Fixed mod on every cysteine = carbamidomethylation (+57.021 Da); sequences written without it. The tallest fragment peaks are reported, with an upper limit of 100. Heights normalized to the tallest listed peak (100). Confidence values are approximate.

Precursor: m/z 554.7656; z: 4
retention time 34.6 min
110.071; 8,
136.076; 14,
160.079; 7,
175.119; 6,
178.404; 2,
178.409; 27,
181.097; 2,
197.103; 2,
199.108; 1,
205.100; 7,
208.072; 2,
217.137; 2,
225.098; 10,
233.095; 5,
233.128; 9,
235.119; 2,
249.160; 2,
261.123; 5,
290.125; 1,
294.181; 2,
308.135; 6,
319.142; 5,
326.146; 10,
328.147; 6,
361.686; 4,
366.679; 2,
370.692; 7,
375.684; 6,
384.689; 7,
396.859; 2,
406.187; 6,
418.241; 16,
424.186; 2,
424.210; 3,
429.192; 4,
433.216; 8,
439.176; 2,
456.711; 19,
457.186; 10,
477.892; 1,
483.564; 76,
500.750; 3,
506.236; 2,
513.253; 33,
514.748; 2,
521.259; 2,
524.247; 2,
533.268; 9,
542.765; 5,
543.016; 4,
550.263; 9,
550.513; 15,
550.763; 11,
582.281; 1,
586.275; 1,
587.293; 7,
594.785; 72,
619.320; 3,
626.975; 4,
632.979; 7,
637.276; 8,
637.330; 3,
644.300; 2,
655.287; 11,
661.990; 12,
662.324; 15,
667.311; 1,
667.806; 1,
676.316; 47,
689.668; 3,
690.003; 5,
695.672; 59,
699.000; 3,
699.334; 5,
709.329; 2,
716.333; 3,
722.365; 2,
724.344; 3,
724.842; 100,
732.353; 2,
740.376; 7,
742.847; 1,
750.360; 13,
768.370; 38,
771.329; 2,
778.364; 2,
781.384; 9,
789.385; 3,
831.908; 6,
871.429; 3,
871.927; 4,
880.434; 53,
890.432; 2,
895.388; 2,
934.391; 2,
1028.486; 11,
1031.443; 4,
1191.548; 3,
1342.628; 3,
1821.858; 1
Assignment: unknown
Observed mass: 2215.033 Da

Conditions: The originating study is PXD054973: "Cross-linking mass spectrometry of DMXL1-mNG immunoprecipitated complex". The sample was taken from Homo sapiens. Anti-mNG nanobody bead immunoprecipitation, on-bead DSSO cross-linking, LysC/trypsin digestion, SCX fractionation into 11 pooled fractions plus unfractionated; C18 90-min gradient, Orbitrap Fusion Lumos with FAIMS Pro, stepped HCD MS2. Conditions of this sample: strain: U2OS; material: cells; genotype: DMXL1-mNeonGreen tagged; extract: anti-mNeonGreen immunoprecipitate, DSSO cross-linked peptides. Protease: trypsin. Instrument: Orbitrap Fusion Lumos, HCD.